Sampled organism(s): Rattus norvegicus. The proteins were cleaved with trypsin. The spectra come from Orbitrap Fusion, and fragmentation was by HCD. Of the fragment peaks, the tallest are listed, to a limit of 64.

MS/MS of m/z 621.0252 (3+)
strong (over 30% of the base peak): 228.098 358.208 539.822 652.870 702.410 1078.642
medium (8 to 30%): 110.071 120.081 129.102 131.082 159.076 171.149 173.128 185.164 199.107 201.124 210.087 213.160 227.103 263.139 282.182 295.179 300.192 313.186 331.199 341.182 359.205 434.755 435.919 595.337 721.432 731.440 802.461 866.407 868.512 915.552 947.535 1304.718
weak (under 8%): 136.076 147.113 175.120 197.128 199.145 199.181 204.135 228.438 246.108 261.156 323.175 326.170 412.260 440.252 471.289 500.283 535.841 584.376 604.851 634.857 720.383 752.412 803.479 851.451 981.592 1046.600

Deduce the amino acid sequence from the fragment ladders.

The precursor sits at m/z 621.0252 with charge 3+, so the neutral mass is 1860.054 Da.

Beginning at water plus a proton (19.018), read the y ions from the C-terminus:
y1 147.113: +128.095 = K
y2 204.135: +57.022 = G
y3 261.156: +57.021 = G
y4 358.208: +97.052 = P
y5 471.289: +113.081 = L/I
y6 584.376: +113.087 = L/I
y7 731.440: +147.064 = F
y8 868.512: +137.072 = H
y9 981.592: +113.080 = L/I
y10 1078.642: +97.050 = P
y12 1304.718: +226.076 = a mass that would fit E + P
Remaining mass between the last y ion and MH+: 556.34 = a gap (residues unknown)

b-ion series, N-terminus onward, starting at 1.007 (a proton):
b2 159.076: +158.069 = a mass that would fit A + S, or G + T
b3 246.108: +87.032 = S

Given the precursor mass, the b ion at 246.108 and the y ion at 1304.718 break bonds that are 311.24 apart: a gap (residues unknown)

That gives <158.069>S<311.24><226.076>PLHFLLPGGK; these steps do not settle the rest. L = Leu or Ile.

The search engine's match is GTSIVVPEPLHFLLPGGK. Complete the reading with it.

Gap 158.069 -> GT (158.069)
Gap 311.24 -> IVV (311.221)
Gap 226.076 -> PE (226.095)
The whole peptide comes to 1860.051 Da, against 1860.054 measured.

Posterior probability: 0.99
What each peak is:
| m/z | ion |
|---|---|
| 652.870 | y12++ |
| 539.822 | y10++ |
| 358.208 | y4 |
| 702.410 | y13++ |
| 228.098 | b3-H2O |
| 1078.642 | y10 |
| 120.081 | F immonium |
| 1304.718 | y12 |
| 227.103 | int. PE |
| 173.128 | int. SI-CO |
| 171.149 | int. VV-CO |
| 201.124 | int. SI |
| 129.102 | y1-H2O |
| 300.192 | int. SIV |
| 341.182 | b4-H2O |
| 434.755 | y8++ |
| 868.512 | y8 |
| 731.440 | y7 |
| 131.082 | y3++ |
| 110.071 | H immonium |
| 199.107 | int. PE-CO |
| 159.076 | b2 |
| 595.337 | y11-H2O++ |
| 185.164 | int. IV-CO |
| 213.160 | int. IV |
| 282.182 | int. SIV-H2O |
| 147.113 | y1 |
| 199.145 | int. VV |
| 440.252 | b5-H2O |
| 584.376 | y6 |
| 471.289 | y5 |
| 261.156 | y3 |
| 326.170 | int. VPE |
| 246.108 | b3 |
| 204.135 | y2 |
| 197.128 | int. VP |
| 981.592 | y9 |